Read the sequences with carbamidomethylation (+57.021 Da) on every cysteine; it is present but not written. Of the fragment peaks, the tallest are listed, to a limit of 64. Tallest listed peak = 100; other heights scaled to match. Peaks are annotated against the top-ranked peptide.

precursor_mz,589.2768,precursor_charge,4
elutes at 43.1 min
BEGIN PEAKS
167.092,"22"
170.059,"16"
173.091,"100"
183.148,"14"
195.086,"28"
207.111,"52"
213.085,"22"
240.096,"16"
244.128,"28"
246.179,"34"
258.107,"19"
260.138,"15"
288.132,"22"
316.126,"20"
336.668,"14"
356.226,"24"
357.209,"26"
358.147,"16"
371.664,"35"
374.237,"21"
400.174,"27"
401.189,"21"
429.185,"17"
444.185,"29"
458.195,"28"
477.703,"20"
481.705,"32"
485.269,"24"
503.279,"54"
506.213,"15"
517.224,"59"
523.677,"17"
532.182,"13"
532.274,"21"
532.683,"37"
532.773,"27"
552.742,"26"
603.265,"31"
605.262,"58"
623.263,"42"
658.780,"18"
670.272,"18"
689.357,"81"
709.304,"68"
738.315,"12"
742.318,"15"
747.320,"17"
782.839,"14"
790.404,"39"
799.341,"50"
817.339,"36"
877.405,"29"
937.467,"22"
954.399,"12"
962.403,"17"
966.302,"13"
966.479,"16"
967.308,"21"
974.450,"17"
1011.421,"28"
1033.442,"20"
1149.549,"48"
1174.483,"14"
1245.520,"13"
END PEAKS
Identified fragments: y2 +VK 246.179; y3 +Q 374.237; y4 +E 503.279; y5 +W 689.357; y6 +T 790.404; y7 +F 937.467; y9 +PD 1149.549; y14 2+ 877.405; y16 2+ +GH 974.450; b2 +TA 173.091; b3 +A 244.128; b11 2+ 603.265; b13 2+ +PD 709.304; b14 2+ +F 782.839; y3-H2O 356.226; y3-NH3 357.209; y4-H2O 485.269; y5-NH3 2+ 336.668; int(YGH) 358.147; int(AYGH) 429.185; int(WEQ) 444.185; int(GRED) 458.195
Leading candidate: TAAYGHFGREDPDFTWEQVK [99%]
Mods: none; Chemical formula: C107H148N28O33; Mass error: +0.7 ppm; Matched intensity: 43%; Backbone bonds with an ion: 11 of 19; Protein match: S-adenosylmethionine synthase (PHATRDRAFT_bd913, B7S466); Residues: 363-382; Neutral mass: 2353.078 Da; Order not fixed by the main ion series: T1-A2, G5-H6, F7-D11, P12-D13, V19-K20

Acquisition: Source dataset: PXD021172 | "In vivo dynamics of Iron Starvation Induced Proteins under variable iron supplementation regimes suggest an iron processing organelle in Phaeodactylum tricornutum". Sample origin: Phaeodactylum tricornutum. Experimental condition: material: cells. Protein cleavage by trypsin. The instrument was Q Exactive Plus.